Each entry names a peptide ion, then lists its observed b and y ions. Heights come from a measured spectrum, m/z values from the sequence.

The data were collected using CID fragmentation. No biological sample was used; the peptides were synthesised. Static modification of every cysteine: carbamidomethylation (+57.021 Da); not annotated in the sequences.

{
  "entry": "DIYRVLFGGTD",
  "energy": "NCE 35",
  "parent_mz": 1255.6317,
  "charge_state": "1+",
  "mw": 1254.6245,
  "peakList": [[548.283, 5, "b4"], [647.351, 2, "b5"], [760.435, 3, "b6"], [864.457, 3, "y8"], [907.504, 5, "b7"], [964.525, 3, "b8"], [1021.547, 2, "b9"], [1027.521, 5, "y9"], [1122.594, 22, "b10"], [1140.605, 100, "y10"]]
}

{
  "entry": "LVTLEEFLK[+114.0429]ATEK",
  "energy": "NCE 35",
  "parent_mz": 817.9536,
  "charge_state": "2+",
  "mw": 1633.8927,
  "peakList": [[276.155, 4, "y2"], [314.207, 9, "b3"], [377.203, 24, "y3"], [427.292, 4, "b4"], [448.240, 45, "y4"], [475.769, 1, "y7 2+"], [540.290, 1, "y8 2+"], [556.334, 8, "b5"], [604.812, 9, "y9 2+"], [629.856, 1, "b10 2+"], [661.354, 15, "y10 2+"], [680.380, 1, "b11 2+"], [685.377, 10, "b6"], [690.378, 75, "y5"], [711.877, 100, "y11 2+"], [744.901, 2, "b12 2+"], [761.412, 61, "y12 2+"], [803.462, 35, "y6"], [832.445, 13, "b7"], [945.529, 25, "b8"], [950.531, 46, "y7"], [1079.573, 54, "y8"], [1187.667, 32, "b9"], [1208.616, 50, "y9"], [1258.704, 20, "b10"], [1321.700, 12, "y10"], [1359.752, 7, "b11"], [1422.747, 18, "y11"], [1488.794, 9, "b12"]]
}

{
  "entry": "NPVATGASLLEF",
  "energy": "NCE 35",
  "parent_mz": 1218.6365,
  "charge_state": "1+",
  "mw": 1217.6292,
  "peakList": [[483.256, 3, "b5"], [540.278, 1, "b6"], [608.329, 2, "y5"], [611.315, 10, "b7"], [679.366, 5, "y6"], [698.347, 9, "b8"], [736.388, 4, "y7"], [811.431, 15, "b9"], [837.435, 9, "y8"], [908.472, 11, "y9"], [924.515, 76, "b10"], [1007.541, 4, "y10"], [1053.557, 100, "b11"], [1104.594, 11, "y11"]]
}

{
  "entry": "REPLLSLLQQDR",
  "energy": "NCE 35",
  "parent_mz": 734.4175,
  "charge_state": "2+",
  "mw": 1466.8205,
  "peakList": [[286.151, 19, "b2"], [290.146, 3, "y2"], [383.204, 2, "b3"], [405.248, 1, "b7 2+"], [418.204, 4, "y3"], [461.790, 2, "b8 2+"], [486.777, 2, "y8 2+"], [496.288, 6, "b4"], [546.263, 5, "y4"], [589.848, 2, "b10 2+"], [591.846, 7, "y10 2+"], [609.372, 19, "b5"], [647.362, 4, "b11 2+"], [656.367, 2, "y11 2+"], [659.347, 10, "y5"], [696.404, 11, "b6"], [772.431, 8, "y6"], [809.488, 19, "b7"], [859.463, 16, "y7"], [922.572, 26, "b8"], [972.547, 12, "y8"], [1050.631, 22, "b9"], [1085.631, 4, "y9"], [1178.689, 10, "b10"], [1182.684, 97, "y10"], [1293.716, 100, "b11"], [1311.727, 31, "y11"]]
}

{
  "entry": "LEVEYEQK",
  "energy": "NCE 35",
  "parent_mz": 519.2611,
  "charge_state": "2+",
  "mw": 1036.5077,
  "peakList": [[243.134, 39, "b2"], [275.171, 3, "y2"], [342.202, 7, "b3"], [398.198, 5, "y6 2+"], [404.214, 3, "y3"], [462.719, 2, "y7 2+"], [471.245, 6, "b4"], [567.277, 13, "y4"], [634.308, 3, "b5"], [696.320, 27, "y5"], [763.351, 3, "b6"], [795.388, 100, "y6"], [891.409, 4, "b7"], [924.431, 5, "y7"]]
}

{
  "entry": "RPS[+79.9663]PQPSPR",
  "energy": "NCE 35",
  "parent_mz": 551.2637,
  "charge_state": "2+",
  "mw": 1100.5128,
  "peakList": [[175.119, 4, "y1"], [254.161, 79, "b2"], [272.172, 6, "y2"], [323.639, 67, "b5 2+"], [341.188, 6, "y6 2+"], [359.204, 2, "y3"], [372.165, 2, "b6 2+"], [415.681, 9, "b7 2+"], [424.687, 3, "y7 2+"], [456.257, 41, "y4"], [473.213, 100, "y8 2+"], [518.212, 59, "b4"], [584.315, 4, "y5"], [646.271, 21, "b5"], [681.368, 97, "y6"], [743.324, 4, "b6"], [830.356, 14, "b7"], [848.366, 51, "y7"], [927.408, 4, "b8"]]
}

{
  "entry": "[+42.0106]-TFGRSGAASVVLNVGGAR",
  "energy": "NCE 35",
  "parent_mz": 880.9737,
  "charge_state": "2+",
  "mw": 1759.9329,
  "peakList": [[291.134, 1, "b2"], [303.178, 2, "y3"], [348.155, 1, "b3"], [360.199, 31, "y4"], [439.212, 3, "b9 2+"], [459.267, 15, "y5"], [486.285, 6, "y10 2+"], [488.746, 12, "b10 2+"], [504.257, 30, "b4"], [521.804, 6, "y11 2+"], [538.280, 14, "b11 2+"], [557.322, 7, "y12 2+"], [573.310, 31, "y6"], [585.833, 12, "y13 2+"], [591.289, 12, "b5"], [594.822, 8, "b12 2+"], [629.349, 2, "y14 2+"], [648.310, 18, "b6"], [686.394, 54, "y7"], [701.378, 7, "b14 2+"], [707.400, 7, "y15 2+"], [719.347, 15, "b7"], [735.910, 15, "y16 2+"], [758.399, 14, "b16 2+"], [785.463, 67, "y8"], [790.384, 20, "b8"], [793.918, 5, "b17 2+"], [809.445, 21, "y17 2+"], [971.563, 66, "y10"], [976.485, 50, "b10"], [1042.600, 61, "y11"], [1075.553, 43, "b11"], [1113.637, 25, "y12"], [1170.659, 58, "y13"], [1188.637, 39, "b12"], [1257.691, 100, "y14"], [1302.680, 25, "b13"], [1401.749, 31, "b14"], [1413.792, 1, "y15"], [1458.770, 11, "b15"], [1515.791, 5, "b16"], [1586.828, 22, "b17"]]
}

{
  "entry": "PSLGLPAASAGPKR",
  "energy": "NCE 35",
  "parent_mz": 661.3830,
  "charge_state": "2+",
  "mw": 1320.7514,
  "peakList": [[298.176, 1, "b3"], [355.198, 6, "b4"], [400.267, 2, "y3"], [427.746, 5, "y9 2+"], [457.288, 3, "y4"], [468.282, 14, "b5"], [512.799, 2, "y11 2+"], [528.325, 2, "y5"], [569.341, 8, "y12 2+"], [574.327, 1, "b13 2+"], [612.857, 4, "y13 2+"], [615.357, 5, "y6"], [636.372, 1, "b7"], [686.394, 4, "y7"], [757.432, 3, "y8"], [854.484, 100, "y9"], [922.499, 1, "b11"], [967.568, 3, "y10"], [1024.590, 7, "y11"], [1147.647, 2, "b13"]]
}

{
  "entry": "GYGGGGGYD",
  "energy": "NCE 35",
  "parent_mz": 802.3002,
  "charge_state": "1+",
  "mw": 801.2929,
  "peakList": [[278.114, 4, "b3"], [297.108, 5, "y2"], [335.135, 5, "b4"], [354.130, 3, "y3"], [392.156, 17, "b5"], [411.151, 5, "y4"], [449.178, 39, "b6"], [468.173, 14, "y5"], [506.199, 10, "b7"], [525.194, 19, "y6"], [582.215, 100, "y7"], [669.263, 49, "b8"], [745.279, 3, "y8"]]
}

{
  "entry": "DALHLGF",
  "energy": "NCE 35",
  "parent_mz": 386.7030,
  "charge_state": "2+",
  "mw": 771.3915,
  "peakList": [[166.086, 21, "y1"], [187.071, 38, "b2"], [219.111, 3, "b4 2+"], [223.108, 10, "y2"], [300.155, 5, "b3"], [304.164, 1, "b6 2+"], [329.190, 5, "y6 2+"], [336.192, 10, "y3"], [437.214, 11, "b4"], [473.251, 14, "y4"], [550.298, 10, "b5"], [586.335, 100, "y5"], [607.320, 25, "b6"]]
}

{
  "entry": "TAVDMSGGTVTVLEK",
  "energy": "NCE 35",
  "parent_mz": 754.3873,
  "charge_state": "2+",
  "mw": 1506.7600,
  "peakList": [[272.160, 6, "b3"], [276.155, 5, "y2"], [387.187, 9, "b4"], [389.239, 29, "y3"], [395.239, 2, "y7 2+"], [423.750, 2, "y8 2+"], [452.261, 2, "y9 2+"], [488.308, 18, "y4"], [495.777, 3, "y10 2+"], [518.228, 21, "b5"], [561.297, 5, "y11 2+"], [589.356, 37, "y5"], [605.260, 22, "b6"], [618.811, 6, "y12 2+"], [662.281, 15, "b7"], [668.345, 46, "y13 2+"], [688.424, 18, "y6"], [703.863, 4, "y14 2+"], [719.303, 11, "b8"], [789.472, 12, "y7"], [820.351, 6, "b9"], [846.493, 31, "y8"], [903.515, 83, "y9"], [919.419, 12, "b10"], [990.547, 100, "y10"], [1020.467, 7, "b11"], [1119.535, 11, "b12"], [1121.587, 23, "y11"], [1232.619, 9, "b13"], [1236.614, 42, "y12"], [1335.682, 8, "y13"], [1361.662, 9, "b14"]]
}

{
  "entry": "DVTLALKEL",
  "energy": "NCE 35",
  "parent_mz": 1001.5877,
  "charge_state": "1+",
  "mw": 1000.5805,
  "peakList": [[389.239, 7, "y3"], [429.234, 2, "b4"], [500.271, 23, "b5"], [502.324, 7, "y4"], [573.361, 6, "y5"], [613.356, 33, "b6"], [686.445, 5, "y6"], [741.451, 8, "b7"], [787.492, 8, "y7"], [870.493, 100, "b8"], [886.561, 16, "y8"]]
}

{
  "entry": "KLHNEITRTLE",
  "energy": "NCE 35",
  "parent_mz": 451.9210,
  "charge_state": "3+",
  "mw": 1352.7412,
  "peakList": [[148.060, 11, "y1"], [242.186, 2, "b2"], [247.148, 3, "b4 2+"], [261.145, 3, "y2"], [310.174, 3, "y5 2+"], [311.669, 33, "b5 2+"], [362.192, 4, "y3"], [366.716, 7, "y6 2+"], [368.211, 52, "b6 2+"], [379.245, 10, "b3"], [418.735, 3, "b7 2+"], [431.237, 4, "y7 2+"], [488.259, 6, "y8 2+"], [493.288, 2, "b4"], [496.785, 3, "b8 2+"], [518.293, 8, "y4"], [547.309, 6, "b9 2+"], [556.788, 21, "y9 2+"], [603.851, 58, "b10 2+"], [613.330, 32, "y10 2+"], [619.341, 100, "y5"], [622.331, 11, "b5"], [732.425, 31, "y6"], [735.415, 2, "b6"], [861.468, 2, "y7"]]
}

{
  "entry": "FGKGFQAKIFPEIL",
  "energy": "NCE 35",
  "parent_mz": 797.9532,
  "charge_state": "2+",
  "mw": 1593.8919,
  "peakList": [[245.186, 1, "y2"], [333.192, 2, "b3"], [374.229, 2, "y3"], [390.214, 1, "b4"], [471.281, 20, "y4"], [537.282, 5, "b5"], [562.816, 2, "b10 2+"], [603.350, 3, "y10 2+"], [611.343, 4, "b11 2+"], [618.350, 12, "y5"], [665.341, 6, "b6"], [675.864, 30, "b12 2+"], [695.908, 11, "y12 2+"], [724.419, 5, "y13 2+"], [731.434, 2, "y6"], [732.406, 100, "b13 2+"], [736.378, 7, "b7"], [859.529, 5, "y7"], [864.473, 7, "b8"], [930.566, 6, "y8"], [977.557, 17, "b9"], [1058.625, 4, "y9"], [1124.625, 56, "b10"], [1205.693, 2, "y10"], [1262.714, 7, "y11"], [1350.720, 3, "b12"]]
}